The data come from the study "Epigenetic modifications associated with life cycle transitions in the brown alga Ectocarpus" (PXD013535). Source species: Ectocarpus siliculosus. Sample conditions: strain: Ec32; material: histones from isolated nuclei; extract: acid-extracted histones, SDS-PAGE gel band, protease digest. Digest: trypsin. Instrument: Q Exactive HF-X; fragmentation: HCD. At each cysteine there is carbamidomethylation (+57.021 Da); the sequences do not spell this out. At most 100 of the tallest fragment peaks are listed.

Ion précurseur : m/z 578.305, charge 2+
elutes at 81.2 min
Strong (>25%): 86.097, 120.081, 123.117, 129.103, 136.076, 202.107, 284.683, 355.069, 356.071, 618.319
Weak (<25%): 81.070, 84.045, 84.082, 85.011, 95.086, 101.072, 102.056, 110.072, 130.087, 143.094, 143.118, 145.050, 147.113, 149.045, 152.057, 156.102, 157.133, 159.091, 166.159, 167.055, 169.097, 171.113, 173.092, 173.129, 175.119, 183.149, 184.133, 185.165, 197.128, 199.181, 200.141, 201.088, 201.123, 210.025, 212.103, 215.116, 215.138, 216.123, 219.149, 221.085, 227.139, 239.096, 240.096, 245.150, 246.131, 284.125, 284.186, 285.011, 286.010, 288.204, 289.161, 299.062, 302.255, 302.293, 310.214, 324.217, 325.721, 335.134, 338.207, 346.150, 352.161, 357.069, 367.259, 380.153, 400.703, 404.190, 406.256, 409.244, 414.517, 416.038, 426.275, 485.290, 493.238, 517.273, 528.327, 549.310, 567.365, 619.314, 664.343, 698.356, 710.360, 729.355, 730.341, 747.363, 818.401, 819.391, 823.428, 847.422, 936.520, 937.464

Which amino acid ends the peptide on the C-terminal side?
The residue is arginine (R).

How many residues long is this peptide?
It has 11 residues.

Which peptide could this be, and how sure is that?
- (-17.03)-QLLAETLDGGR: 0.99

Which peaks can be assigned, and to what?
imm. L/I 86.097
y6 618.319
b3 338.207
y7 747.363
y3 289.161
y8 818.401
y1 175.119
y4 404.190
y5 517.273
imm. Q 101.072
a1 84.045
b4 409.244
imm. E 102.056
y7-H2O 729.355
a3 310.214
a2 197.128
y7-NH3 730.341
y2-NH3 215.116
y8-H2O^2 400.703

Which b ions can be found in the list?
b3 and b4.

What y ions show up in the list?
y1, y3, y4, y5, y6, y7 and y8.

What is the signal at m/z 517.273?
Ion: y5. m/z: 517.273. Corresponds to the last 5 residues (LDGGR), charge 1+.

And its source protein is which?
Cyclic nucleotide-binding protein (Esi_0113_0038, D8LD37), residues 410 to 420; it is shared, with other genes numbering 1.